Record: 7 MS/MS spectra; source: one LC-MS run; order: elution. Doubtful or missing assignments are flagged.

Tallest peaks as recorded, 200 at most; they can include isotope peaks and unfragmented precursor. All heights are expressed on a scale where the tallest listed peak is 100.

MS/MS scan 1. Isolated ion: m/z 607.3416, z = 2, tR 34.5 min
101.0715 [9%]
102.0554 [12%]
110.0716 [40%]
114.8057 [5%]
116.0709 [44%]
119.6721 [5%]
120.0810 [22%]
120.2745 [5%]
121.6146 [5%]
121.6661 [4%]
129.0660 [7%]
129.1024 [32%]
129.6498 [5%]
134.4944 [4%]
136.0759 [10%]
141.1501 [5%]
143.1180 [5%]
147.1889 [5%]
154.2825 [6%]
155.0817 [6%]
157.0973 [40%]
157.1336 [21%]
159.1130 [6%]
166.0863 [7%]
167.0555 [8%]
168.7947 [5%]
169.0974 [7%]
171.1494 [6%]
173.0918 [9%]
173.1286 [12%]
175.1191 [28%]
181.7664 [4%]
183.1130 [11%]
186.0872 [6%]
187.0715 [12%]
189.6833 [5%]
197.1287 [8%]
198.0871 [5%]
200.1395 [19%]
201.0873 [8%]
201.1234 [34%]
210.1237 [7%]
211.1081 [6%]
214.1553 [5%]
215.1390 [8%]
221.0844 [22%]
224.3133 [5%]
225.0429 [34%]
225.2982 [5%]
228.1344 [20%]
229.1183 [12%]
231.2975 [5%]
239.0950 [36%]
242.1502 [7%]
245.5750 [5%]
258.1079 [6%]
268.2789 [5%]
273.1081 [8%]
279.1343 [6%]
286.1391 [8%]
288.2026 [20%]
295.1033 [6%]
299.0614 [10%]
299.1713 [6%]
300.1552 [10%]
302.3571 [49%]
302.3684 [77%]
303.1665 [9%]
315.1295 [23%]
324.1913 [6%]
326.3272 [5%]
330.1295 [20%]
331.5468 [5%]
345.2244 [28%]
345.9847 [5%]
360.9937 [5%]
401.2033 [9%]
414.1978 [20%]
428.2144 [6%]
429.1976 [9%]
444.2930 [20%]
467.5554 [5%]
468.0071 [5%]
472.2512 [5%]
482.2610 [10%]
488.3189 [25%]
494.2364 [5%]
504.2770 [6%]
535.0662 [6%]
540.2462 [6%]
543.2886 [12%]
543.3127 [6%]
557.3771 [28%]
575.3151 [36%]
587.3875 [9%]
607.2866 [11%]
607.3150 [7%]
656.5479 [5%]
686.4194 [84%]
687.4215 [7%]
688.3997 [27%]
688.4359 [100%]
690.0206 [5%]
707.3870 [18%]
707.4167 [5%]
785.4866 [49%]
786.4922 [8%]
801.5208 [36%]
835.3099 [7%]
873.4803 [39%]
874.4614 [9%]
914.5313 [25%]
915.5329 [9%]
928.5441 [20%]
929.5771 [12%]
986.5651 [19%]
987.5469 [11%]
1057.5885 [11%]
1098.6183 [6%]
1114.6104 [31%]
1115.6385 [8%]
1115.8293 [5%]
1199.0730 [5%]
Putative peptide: VGE(+14.02)EVEIVGIR (tentative) or VGEE(+14.02)VEIVGIR (tentative)
Identified fragments (best match):
- y1, 175.12
- y2, 288.20
- y3, 345.22
- y4, 444.29
- y5, 557.38
- y6, 686.42
- y7, 785.49
- y8, 914.53
- y9, 1057.59
- y10, 1114.61
- b2, 157.10
- b3, 300.16
- b4, 429.20
- a2, 129.10
- a4, 401.20
- int(GE(+14.02)E), 330.13
- immonium E, 102.06
- y6 isotope, 687.42
- y7 isotope, 786.49
- y8 isotope, 915.53

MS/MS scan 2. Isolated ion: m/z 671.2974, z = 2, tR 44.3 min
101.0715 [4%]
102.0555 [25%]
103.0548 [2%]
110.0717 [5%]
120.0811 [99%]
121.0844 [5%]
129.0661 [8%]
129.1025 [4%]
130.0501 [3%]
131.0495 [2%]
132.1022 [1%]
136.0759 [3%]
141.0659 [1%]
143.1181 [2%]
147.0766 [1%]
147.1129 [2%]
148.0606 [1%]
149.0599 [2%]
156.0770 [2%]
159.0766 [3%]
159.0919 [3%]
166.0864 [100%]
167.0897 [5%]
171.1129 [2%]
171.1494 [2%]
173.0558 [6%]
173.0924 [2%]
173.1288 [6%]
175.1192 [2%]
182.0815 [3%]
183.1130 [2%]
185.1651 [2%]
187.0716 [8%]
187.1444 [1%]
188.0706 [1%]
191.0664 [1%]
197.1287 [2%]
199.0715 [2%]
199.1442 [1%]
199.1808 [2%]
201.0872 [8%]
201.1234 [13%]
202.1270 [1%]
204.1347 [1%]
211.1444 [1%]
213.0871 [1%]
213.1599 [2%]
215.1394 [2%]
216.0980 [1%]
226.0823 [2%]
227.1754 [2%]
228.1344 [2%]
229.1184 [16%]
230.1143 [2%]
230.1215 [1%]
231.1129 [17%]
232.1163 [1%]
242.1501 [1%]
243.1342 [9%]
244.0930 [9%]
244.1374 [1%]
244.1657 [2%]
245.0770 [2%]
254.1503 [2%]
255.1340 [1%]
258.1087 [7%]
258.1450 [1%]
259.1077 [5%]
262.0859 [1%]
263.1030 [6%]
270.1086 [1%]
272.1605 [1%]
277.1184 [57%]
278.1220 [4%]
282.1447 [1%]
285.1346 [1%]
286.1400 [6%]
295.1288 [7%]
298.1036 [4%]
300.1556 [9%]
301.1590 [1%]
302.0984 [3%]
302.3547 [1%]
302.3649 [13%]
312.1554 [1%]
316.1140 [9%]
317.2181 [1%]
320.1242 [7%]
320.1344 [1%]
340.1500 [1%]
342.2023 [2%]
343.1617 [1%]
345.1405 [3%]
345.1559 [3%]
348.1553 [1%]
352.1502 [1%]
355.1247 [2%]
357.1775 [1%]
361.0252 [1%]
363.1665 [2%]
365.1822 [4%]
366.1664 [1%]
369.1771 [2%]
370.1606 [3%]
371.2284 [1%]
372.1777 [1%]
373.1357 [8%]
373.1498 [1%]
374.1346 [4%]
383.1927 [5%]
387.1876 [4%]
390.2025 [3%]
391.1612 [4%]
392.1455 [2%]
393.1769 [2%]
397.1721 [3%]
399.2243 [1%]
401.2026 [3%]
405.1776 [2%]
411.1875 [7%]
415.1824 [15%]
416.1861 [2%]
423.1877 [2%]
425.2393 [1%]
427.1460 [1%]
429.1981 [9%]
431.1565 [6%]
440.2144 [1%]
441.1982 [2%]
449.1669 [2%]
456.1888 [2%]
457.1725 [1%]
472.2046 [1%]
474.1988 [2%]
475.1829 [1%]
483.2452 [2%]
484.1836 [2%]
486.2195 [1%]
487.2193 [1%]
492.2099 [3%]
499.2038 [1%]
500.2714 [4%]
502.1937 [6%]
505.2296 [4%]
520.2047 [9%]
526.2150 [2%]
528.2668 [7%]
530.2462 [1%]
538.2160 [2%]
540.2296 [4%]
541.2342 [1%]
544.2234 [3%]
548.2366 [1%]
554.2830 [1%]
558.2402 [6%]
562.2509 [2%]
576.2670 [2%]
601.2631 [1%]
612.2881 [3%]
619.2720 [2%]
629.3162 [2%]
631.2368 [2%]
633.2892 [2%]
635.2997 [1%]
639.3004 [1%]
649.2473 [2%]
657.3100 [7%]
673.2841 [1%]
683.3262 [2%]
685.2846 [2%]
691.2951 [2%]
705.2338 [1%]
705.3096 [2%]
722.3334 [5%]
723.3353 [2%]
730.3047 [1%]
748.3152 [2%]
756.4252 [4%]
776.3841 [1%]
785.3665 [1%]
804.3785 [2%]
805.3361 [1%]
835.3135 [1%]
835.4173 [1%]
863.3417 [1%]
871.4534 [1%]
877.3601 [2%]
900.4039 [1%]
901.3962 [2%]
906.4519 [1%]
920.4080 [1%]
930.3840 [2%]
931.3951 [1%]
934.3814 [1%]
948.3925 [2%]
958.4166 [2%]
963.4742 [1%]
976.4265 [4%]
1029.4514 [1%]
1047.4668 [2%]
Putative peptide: VEGEIEFDGAEF (firm)
Identified fragments:
- y1, 166.09
- y2, 295.13
- y3, 366.17
- y4, 423.19
- y5, 538.22
- y6, 685.28
- b2, 229.12
- b3, 286.14
- b4, 415.18
- b5, 528.27
- b6, 657.31
- b7, 804.38
- b9, 976.43
- b10, 1047.47
- y2-H2O, 277.12
- y3-H2O, 348.16
- y4-H2O, 405.18
- y5-H2O, 520.20
- b4-H2O, 397.17
- b6-H2O, 639.30
- b8-H2O, 901.40
- b9-H2O, 958.42
- b10-H2O, 1029.45
- a2, 201.12
- a3, 258.15
- a4, 387.19
- a5, 500.27
- a6, 629.32
- a7, 776.38
- int(GA-CO), 101.07
- int(GA), 129.07
- int(EG-CO), 159.08
- int(DG), 173.06
- int(AE-CO), 173.09
- int(EG), 187.07
- int(AE), 201.09
- int(EI-CO), 215.14
- int(EI), 243.13
- int(DGA), 244.09
- int(GAE), 258.11
- int(FD), 263.10
- int(GEI-H2O), 282.14
- int(EGE-H2O), 298.10
- int(GEI), 300.16
- int(EGE), 316.11
- int(FDG), 320.12
- int(EIE), 372.18
- int(DGAE), 373.14
- int(EFD-H2O), 374.13
- int(IEF), 390.20
- int(FDGA), 391.16
- int(EFD), 392.15
- int(EGEI), 429.20
- int(EFDG), 449.17
- int(IEFD), 505.23
- immonium E, 102.06
- immonium F, 120.08
- immonium F isotope, 121.08
- y1 isotope, 167.09
- a2 isotope, 202.13
- b2 isotope, 230.12
- int(EI) isotope, 244.14
- y2-H2O isotope, 278.12
- int(GEI) isotope, 301.16
- b4 isotope, 416.19

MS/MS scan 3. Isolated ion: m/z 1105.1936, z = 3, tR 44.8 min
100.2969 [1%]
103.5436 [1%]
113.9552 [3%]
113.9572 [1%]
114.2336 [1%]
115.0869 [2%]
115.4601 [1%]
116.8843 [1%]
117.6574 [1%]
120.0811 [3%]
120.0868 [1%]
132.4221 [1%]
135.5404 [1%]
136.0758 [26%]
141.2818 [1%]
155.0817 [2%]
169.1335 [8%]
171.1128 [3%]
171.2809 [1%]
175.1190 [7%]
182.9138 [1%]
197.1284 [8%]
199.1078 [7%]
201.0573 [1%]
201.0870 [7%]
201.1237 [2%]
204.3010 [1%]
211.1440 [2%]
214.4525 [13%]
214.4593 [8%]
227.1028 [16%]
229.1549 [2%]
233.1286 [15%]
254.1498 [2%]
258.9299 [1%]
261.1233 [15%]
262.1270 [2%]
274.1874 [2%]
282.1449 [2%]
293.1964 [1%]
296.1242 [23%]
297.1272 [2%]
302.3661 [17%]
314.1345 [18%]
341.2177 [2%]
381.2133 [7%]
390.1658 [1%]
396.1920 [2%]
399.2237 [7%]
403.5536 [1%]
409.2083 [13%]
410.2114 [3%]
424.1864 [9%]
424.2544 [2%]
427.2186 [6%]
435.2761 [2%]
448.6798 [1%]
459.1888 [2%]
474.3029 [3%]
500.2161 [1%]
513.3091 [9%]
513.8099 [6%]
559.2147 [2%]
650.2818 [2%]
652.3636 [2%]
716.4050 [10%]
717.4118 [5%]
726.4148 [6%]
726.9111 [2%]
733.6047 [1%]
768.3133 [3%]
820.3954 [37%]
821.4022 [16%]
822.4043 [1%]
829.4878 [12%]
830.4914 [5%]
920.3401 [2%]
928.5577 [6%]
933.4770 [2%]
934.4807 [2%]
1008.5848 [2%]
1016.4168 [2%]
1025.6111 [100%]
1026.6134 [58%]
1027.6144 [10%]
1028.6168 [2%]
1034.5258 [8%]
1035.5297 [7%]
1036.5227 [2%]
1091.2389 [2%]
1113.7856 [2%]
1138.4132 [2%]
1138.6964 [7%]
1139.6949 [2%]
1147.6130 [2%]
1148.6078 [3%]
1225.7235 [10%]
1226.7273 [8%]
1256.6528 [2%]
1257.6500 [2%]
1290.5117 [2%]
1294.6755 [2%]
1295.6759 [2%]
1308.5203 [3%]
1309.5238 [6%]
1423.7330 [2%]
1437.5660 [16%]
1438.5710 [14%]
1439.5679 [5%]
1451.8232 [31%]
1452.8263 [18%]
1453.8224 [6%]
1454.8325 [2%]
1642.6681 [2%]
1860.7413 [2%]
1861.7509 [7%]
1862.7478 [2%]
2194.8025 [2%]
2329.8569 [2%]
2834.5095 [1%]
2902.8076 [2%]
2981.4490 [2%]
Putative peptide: EAVSMTMEHEYEPYYPESLPVINQSLVR isolated at M+2 (firm)
Identified fragments:
- y1, 175.12
- y2, 274.19
- y4, 474.30
- y6, 716.41
- y7, 829.49
- y8, 928.56
- y9, 1025.61
- y9 2+, 513.31
- y10, 1138.70
- y11, 1225.72
- y13, 1451.82
- y13 2+, 726.41
- b2, 201.09
- b9, 1016.42
- b11, 1308.52
- b12, 1437.57
- b15, 1860.74
- y9-NH3, 1008.58
- b3-H2O, 282.14
- b5-H2O, 500.22
- b11-H2O, 1290.51
- int(PV-CO), 169.13
- int(AV), 171.11
- int(PV), 197.13
- int(EP-CO), 199.11
- int(SL), 201.12
- int(LP), 211.14
- int(EP), 227.10
- int(PY-CO), 233.13
- int(PY), 261.12
- int(PES-H2O), 296.12
- int(PES), 314.13
- int(YEP), 390.17
- int(PYY), 424.19
- int(PVIN), 424.25
- int(PESL), 427.22
- int(EHEY), 559.21
- int(PYYPE), 650.28
- immonium Y, 136.08
- int(PY) isotope, 262.13
- int(PES-H2O) isotope, 297.13
- y9 2+ isotope, 513.81
- y6 isotope, 717.41
- y13 2+ isotope, 726.91
- y7 isotope, 830.49
- y9 isotope, 1026.61
- y9 2nd isotope, 1027.61
- y9 3rd isotope, 1028.62
- y10 isotope, 1139.69
- y11 isotope, 1226.73
- b11 isotope, 1309.52
- b12 isotope, 1438.57
- b12 2nd isotope, 1439.57
- y13 isotope, 1452.83
- y13 2nd isotope, 1453.82
- y13 3rd isotope, 1454.83
- b15 isotope, 1861.75
- b15 2nd isotope, 1862.75

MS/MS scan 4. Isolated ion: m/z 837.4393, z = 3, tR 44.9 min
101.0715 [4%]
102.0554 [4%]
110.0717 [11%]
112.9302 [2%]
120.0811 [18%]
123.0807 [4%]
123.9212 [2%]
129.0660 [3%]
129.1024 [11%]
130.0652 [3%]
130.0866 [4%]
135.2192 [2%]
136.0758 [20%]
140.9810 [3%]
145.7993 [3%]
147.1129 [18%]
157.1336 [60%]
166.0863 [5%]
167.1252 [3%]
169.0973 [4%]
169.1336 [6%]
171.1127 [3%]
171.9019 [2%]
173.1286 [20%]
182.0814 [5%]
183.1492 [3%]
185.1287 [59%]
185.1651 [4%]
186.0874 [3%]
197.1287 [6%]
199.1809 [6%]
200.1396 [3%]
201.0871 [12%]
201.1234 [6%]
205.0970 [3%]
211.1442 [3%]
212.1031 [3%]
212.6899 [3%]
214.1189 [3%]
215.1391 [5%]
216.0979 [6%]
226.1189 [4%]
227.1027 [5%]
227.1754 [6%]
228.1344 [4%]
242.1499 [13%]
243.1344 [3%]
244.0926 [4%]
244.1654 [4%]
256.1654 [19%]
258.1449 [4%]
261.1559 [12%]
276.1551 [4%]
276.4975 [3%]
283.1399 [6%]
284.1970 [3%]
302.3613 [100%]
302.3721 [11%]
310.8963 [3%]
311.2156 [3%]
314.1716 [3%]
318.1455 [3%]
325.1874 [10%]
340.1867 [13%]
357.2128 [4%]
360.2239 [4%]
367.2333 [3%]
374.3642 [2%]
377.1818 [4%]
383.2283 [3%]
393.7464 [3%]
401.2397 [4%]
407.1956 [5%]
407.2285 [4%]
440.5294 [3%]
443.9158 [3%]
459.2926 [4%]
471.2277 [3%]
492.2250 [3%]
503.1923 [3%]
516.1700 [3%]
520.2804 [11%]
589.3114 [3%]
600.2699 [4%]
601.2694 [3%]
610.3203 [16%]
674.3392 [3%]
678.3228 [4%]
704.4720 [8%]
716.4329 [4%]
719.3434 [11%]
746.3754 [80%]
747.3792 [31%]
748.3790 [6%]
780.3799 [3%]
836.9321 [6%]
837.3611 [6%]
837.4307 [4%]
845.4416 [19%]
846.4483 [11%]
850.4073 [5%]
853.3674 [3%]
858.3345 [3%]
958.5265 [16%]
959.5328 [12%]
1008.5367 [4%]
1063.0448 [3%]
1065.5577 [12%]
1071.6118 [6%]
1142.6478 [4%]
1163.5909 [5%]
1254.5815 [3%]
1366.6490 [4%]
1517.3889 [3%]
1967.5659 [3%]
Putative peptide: ALAESLC(+57.02)LEHQNALLVPELMEK isolated at M+2 (firm)
Identified fragments:
- y1, 147.11
- y2, 276.16
- y3, 407.20
- y4, 520.28
- y6, 746.38
- y7, 845.44
- y8, 958.53
- y9, 1071.61
- y10, 1142.65
- b2, 185.13
- b3, 256.17
- b12, 1366.65
- b13 2+, 719.34
- y1-H2O, 129.10
- y1-NH3, 130.09
- y2-H2O, 258.14
- a2, 157.13
- int(LAE), 314.17
- int(PEL), 340.19
- int(PELM), 471.23
- int(PELME), 600.27
- immonium Q, 101.07
- immonium E, 102.06
- immonium H, 110.07
- int(PELME) isotope, 601.27
- y6 isotope, 747.38
- y6 2nd isotope, 748.38
- y7 isotope, 846.45
- y8 isotope, 959.53

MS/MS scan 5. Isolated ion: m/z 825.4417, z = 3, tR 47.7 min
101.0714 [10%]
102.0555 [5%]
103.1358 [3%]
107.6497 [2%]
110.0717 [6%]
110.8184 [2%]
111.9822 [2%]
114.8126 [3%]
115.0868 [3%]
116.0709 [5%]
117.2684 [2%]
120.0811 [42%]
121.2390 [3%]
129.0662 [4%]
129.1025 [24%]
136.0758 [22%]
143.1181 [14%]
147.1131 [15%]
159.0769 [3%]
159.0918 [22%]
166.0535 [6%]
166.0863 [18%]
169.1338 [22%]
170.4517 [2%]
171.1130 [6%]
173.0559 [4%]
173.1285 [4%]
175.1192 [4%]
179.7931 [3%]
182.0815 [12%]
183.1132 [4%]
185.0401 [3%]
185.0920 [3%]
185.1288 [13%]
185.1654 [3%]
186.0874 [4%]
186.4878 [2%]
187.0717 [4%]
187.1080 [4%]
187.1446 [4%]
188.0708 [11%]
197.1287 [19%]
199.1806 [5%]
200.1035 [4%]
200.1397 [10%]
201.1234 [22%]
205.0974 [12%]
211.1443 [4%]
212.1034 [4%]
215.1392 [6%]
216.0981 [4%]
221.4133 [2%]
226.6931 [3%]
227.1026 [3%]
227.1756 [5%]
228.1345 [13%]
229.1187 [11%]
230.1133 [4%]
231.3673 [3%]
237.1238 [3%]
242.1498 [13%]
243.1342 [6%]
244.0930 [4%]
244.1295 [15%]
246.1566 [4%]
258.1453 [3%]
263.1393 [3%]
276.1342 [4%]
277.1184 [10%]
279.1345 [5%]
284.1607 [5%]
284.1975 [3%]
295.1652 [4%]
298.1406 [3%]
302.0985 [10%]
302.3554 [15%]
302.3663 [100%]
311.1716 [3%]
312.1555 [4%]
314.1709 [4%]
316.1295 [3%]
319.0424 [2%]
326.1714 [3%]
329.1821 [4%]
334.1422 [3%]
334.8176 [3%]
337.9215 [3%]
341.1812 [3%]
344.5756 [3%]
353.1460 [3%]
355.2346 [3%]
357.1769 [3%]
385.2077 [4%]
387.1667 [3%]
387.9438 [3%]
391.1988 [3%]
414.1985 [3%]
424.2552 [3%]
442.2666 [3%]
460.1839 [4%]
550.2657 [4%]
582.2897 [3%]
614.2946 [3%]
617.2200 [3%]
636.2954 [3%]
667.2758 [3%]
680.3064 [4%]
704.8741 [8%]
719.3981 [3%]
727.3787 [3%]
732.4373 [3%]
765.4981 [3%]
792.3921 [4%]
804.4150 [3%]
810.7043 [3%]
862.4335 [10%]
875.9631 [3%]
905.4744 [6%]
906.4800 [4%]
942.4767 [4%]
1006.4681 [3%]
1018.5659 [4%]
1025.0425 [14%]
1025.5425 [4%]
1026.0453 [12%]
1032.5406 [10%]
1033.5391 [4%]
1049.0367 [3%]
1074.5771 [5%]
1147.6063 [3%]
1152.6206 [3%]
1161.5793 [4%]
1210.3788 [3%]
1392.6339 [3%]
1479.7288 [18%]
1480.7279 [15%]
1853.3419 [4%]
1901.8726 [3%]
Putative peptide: IDPVSGLLAKPNQENGIIEYFR isolated at M+1 (good)
Identified fragments:
- y1, 175.12
- y4, 614.29
- y5, 727.38
- y12, 1479.73
- y13 2+, 804.42
- y18 2+, 1025.04
- y19 2+, 1074.58
- b2, 229.12
- b3, 326.17
- a2, 201.12
- immonium Q, 101.07
- immonium E, 102.06
- immonium F, 120.08
- immonium Y, 136.08
- y18 2+ isotope, 1025.54
- y12 isotope, 1480.73

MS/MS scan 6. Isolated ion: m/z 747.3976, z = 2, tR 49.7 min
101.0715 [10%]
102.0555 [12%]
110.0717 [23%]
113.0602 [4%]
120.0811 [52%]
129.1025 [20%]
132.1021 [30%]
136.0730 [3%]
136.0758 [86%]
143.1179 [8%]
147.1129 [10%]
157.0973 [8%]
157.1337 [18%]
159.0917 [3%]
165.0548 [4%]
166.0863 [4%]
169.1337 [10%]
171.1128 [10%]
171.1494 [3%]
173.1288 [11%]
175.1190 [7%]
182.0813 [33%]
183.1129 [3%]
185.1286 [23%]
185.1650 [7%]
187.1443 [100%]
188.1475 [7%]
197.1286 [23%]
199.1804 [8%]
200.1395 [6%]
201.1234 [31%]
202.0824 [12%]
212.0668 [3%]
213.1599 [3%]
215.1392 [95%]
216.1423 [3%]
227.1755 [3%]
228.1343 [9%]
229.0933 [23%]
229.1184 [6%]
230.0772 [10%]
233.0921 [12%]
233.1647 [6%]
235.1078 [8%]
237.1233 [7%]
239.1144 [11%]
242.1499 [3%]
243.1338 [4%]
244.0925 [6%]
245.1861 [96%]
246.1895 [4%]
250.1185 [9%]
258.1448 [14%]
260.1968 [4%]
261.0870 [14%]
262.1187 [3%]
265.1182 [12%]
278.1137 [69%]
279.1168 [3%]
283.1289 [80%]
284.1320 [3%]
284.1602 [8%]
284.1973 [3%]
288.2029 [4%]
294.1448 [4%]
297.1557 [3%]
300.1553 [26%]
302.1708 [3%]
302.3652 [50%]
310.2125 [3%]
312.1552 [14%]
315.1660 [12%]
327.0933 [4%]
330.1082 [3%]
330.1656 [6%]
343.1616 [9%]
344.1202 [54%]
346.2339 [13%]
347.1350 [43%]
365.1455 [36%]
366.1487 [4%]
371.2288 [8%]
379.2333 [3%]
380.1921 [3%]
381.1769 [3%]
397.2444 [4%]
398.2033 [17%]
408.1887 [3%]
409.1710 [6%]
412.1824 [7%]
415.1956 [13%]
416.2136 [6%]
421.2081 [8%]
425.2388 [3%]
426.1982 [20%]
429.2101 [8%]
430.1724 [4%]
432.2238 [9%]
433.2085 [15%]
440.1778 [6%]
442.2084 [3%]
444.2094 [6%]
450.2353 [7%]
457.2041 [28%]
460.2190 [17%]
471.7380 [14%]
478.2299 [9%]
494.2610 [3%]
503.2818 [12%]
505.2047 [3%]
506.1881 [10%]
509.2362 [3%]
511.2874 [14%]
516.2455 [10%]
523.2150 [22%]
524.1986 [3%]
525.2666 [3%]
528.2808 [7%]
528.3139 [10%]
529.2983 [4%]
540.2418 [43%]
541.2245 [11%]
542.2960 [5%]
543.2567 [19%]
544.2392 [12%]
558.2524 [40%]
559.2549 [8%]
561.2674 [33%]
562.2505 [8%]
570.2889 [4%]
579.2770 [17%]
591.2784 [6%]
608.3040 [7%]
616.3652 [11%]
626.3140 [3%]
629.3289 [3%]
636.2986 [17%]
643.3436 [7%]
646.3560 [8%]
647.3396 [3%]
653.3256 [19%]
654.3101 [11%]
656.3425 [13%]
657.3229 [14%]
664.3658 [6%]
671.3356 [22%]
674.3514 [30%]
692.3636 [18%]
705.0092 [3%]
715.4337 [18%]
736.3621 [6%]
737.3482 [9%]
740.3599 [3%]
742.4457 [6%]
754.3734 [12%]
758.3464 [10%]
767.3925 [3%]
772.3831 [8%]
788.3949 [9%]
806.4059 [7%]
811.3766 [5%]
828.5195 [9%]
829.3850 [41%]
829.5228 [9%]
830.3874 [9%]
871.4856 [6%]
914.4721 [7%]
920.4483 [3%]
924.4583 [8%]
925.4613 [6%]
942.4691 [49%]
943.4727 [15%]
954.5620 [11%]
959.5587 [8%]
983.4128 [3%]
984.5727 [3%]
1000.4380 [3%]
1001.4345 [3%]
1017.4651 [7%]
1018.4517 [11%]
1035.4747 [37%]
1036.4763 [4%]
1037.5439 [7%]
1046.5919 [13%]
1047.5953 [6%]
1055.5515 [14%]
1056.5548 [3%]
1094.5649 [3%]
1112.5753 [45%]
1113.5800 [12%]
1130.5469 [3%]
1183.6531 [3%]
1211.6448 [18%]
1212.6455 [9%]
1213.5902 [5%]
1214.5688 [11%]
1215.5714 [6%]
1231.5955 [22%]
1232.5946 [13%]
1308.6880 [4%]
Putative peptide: YNSLTINNDITLL (firm)
Identified fragments:
- y1, 132.10
- y2, 245.19
- y3, 346.23
- b2, 278.11
- b3, 365.15
- b4, 478.23
- b5, 579.28
- b6, 692.36
- b7, 806.41
- b8, 920.45
- b9, 1035.47
- y2-H2O, 227.18
- b2-NH3, 261.09
- b3-H2O, 347.14
- b4-H2O, 460.22
- b5-H2O, 561.27
- b5-NH3, 562.25
- b6-H2O, 674.35
- b7-H2O, 788.39
- b9-H2O, 1017.47
- b9-NH3, 1018.45
- b10-H2O, 1130.55
- b11-H2O, 1231.60
- a2, 250.12
- a4, 450.24
- a6, 664.37
- int(SLT-H2O), 284.16
- int(NSL-H2O), 297.16
- int(SLT), 302.17
- int(DIT-H2O), 312.16
- int(NSL), 315.17
- int(DIT), 330.17
- int(NDI), 343.16
- int(NND), 344.12
- int(NSLT), 416.21
- int(NDIT), 444.21
- int(INND), 457.20
- immonium Y, 136.08
- y2 isotope, 246.19
- b2 isotope, 279.12
- b3 isotope, 366.15
- b9 isotope, 1036.48
- b11-H2O isotope, 1232.59

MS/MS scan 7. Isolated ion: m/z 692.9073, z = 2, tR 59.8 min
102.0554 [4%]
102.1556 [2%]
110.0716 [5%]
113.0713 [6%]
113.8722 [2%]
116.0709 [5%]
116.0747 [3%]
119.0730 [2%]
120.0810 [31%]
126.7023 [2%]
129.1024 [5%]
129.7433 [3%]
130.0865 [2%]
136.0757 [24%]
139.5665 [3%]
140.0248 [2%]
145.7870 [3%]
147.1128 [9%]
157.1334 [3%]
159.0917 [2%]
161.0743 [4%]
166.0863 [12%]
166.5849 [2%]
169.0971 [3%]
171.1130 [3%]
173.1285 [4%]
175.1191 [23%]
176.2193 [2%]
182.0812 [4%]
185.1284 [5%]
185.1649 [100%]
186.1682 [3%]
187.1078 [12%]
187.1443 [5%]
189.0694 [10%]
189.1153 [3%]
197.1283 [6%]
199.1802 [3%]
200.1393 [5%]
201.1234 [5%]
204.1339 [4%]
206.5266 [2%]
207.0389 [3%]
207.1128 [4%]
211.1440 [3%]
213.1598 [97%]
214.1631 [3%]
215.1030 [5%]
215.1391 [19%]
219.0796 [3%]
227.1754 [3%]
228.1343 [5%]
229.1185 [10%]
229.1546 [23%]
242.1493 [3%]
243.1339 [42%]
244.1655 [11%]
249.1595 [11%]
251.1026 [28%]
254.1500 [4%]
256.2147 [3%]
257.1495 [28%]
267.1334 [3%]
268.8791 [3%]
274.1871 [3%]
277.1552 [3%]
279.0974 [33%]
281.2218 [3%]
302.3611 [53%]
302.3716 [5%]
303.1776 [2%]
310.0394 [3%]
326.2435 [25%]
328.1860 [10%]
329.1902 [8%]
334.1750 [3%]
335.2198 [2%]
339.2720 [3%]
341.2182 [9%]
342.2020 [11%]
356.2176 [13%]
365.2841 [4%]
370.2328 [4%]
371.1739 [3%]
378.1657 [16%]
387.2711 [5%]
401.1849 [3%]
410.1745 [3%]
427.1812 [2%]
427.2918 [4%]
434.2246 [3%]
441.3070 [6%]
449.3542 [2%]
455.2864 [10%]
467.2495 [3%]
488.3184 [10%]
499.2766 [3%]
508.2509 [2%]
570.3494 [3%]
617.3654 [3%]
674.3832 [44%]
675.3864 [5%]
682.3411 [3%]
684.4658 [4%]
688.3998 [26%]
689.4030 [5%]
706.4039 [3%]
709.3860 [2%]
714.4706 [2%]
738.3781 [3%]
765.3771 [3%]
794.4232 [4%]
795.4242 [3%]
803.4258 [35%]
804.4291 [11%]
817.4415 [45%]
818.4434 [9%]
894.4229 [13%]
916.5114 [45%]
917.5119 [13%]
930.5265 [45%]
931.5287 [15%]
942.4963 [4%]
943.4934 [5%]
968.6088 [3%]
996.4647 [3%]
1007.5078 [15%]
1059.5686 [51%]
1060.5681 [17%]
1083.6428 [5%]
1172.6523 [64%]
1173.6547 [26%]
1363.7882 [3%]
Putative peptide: LVLELE(+14.02)GETIVR (good)
Identified fragments:
- y1, 175.12
- y2, 274.19
- y3, 387.27
- y4, 488.32
- y5, 617.37
- y6, 674.38
- y7, 817.44
- y8, 930.53
- y9, 1059.57
- y10, 1172.65
- b2, 213.16
- b3, 326.24
- b4, 455.29
- a2, 185.16
- a4, 427.29
- int(TI-CO), 187.14
- int(TI-H2O), 197.13
- int(TI), 215.14
- int(LE(+14.02)-CO), 229.15
- int(LE), 243.13
- int(LE(+14.02)), 257.15
- int(VLE), 342.20
- int(LEL), 356.22
- int(LELE(+14.02)), 499.28
- immonium E, 102.06
- a2 isotope, 186.17
- b2 isotope, 214.16
- y6 isotope, 675.39
- y7 isotope, 818.44
- y8 isotope, 931.53
- y9 isotope, 1060.57
- y10 isotope, 1173.65

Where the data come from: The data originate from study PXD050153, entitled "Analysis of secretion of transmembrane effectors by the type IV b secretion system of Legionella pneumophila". Organism of origin: Legionella pneumophila. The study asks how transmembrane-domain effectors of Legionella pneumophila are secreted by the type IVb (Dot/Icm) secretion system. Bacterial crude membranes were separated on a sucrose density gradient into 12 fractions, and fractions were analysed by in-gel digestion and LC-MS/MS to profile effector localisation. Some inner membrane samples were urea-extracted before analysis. The sample was digested using trypsin. Peptides were fragmented with HCD and the spectra were recorded on Q Exactive.